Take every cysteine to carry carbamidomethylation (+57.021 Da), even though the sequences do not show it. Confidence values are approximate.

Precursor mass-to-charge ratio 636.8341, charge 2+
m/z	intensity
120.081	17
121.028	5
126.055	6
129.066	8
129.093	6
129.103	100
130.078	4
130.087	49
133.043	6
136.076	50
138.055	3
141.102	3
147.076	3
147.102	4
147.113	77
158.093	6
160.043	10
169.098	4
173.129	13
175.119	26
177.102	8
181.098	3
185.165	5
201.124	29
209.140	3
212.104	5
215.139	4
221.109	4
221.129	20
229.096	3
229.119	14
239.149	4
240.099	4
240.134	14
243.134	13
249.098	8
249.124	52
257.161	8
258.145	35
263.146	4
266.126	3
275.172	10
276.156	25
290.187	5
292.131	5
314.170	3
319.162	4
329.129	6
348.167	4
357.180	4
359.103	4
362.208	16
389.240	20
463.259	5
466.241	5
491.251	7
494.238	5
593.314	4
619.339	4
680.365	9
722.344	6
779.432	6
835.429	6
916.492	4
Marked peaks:
147.113,y1
275.172,y2
680.365,y5
779.432,y6
916.492,y7
229.119,b2
357.180,b3
494.238,b4
593.314,b5
722.344,b6
835.429,b7
129.103,y1-H2O
130.087,y1-NH3
257.161,y2-H2O
258.145,y2-NH3
201.124,a2
466.241,a4
136.076,immonium Y
Proposed peptide: VEQHVELYQK (prob. 0.99)
Mods: none
Formula: C57H89N15O18
Calculated mass: 1271.6510 Da
Intensity explained: 52%
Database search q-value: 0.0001
Protein match: Transforming growth factor beta-1 proprotein (TGFB1, P01137)
Neutral mass: 1271.654 Da
Stretches of unproven order: V1-E2

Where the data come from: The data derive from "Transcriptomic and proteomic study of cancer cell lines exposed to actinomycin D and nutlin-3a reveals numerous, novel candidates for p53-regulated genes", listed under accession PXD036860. The sample originates from Homo sapiens. Experimental condition: strain: A549; time: 48 h; medium: DMEM + 10% FBS 24 h, then serum-free DMEM 24 h. The digest was prepared with trypsin. The instrument was Q Exactive, and the fragmentation method was HCD.